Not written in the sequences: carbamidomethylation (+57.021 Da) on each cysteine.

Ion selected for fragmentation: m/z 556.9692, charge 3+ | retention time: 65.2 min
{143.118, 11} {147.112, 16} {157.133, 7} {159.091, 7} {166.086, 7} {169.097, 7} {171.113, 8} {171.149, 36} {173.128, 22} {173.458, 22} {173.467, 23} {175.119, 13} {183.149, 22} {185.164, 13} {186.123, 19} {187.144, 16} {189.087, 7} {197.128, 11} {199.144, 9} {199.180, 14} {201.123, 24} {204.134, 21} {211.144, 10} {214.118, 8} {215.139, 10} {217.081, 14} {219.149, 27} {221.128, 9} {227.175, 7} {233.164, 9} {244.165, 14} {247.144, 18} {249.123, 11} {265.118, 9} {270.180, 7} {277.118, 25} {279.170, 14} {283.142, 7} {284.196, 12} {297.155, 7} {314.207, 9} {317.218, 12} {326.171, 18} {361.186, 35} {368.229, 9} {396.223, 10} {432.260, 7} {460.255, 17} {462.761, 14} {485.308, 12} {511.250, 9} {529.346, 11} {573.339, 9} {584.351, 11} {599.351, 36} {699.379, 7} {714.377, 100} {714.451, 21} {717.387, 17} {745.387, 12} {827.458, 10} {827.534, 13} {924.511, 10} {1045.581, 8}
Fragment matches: {"147.112": "y1", "186.123": "y2-H2O", "204.134": "y2", "219.149": "a2", "247.144": "b2", "270.180": "int. VLG", "283.142": "int. GGPA", "317.218": "y3", "326.171": "int. DPI", "361.186": "b3", "432.260": "a4", "460.255": "b4", "462.761": "y10^2", "485.308": "y5", "573.339": "b5", "599.351": "y7", "714.377": "y8", "717.387": "a7", "745.387": "b7", "827.458": "y9", "924.511": "y10"}
Ranking:
- VFNVLGDPIDGGPALGK	0.99
PTMs: none
Elemental formula: C76H121N19O23
Order taken from the database: V1-F2, G6-D7, P13-A14

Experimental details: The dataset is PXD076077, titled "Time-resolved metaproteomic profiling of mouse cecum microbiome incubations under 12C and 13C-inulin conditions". Digestion: trypsin. Instrument used: Orbitrap Fusion. Fragmentation used: HCD.